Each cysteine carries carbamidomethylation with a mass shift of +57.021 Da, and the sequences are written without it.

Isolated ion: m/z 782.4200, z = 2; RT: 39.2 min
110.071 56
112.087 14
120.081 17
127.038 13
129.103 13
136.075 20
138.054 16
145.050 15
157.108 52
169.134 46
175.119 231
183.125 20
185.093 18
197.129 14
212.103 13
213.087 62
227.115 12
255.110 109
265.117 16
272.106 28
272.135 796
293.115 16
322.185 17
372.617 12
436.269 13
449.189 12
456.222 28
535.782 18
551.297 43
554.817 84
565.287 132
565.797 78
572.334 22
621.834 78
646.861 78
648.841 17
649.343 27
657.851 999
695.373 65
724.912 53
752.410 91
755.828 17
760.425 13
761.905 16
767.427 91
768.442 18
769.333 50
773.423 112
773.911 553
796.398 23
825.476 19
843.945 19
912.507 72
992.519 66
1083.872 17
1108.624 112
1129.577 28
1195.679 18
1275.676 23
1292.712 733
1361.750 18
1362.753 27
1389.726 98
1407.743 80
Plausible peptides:
  RDPSPVSGPVHLFR (0.90)
PTMs: none
Formula: C70H110N22O19
Precursor error: -4.0 ppm
Matched intensity: 67%
Bond coverage: 10 of 13
From protein: N-acetylglucosamine-1-phosphotransferase subunit gamma (GNPTG, Q9UJJ9)
Protein positions: 53-66
Organism: Homo sapiens
Neutral mass: 1562.825 Da
Peak assignments:
175.12 → y1+
322.19 → y2+
572.33 → y4+
825.48 → y7+
912.51 → y8+
1108.62 → y10+
554.82 → y10++
1292.71 → y12+
646.86 → y12++
1407.74 → y13+
272.14 → b2+
456.22 → b4+
796.40 → b8+
992.52 → b10+
1129.58 → b11+
565.29 → b11++
621.83 → b12++
1389.73 → b13+
695.37 → b13++
157.11 → y1-H2O+
1275.68 → y12-NH3+
255.11 → b2-NH3+
773.42 → parent-H2O++
773.91 → parent-NH3++
169.13 → PV-CO internal
185.09 → PS internal
197.13 → PV internal
213.09 → DP internal
110.07 → immonium H
112.09 → immonium R-NH3
120.08 → immonium F

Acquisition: Organism: Homo sapiens. For digestion, trypsin was used. Dissociation method: HCD.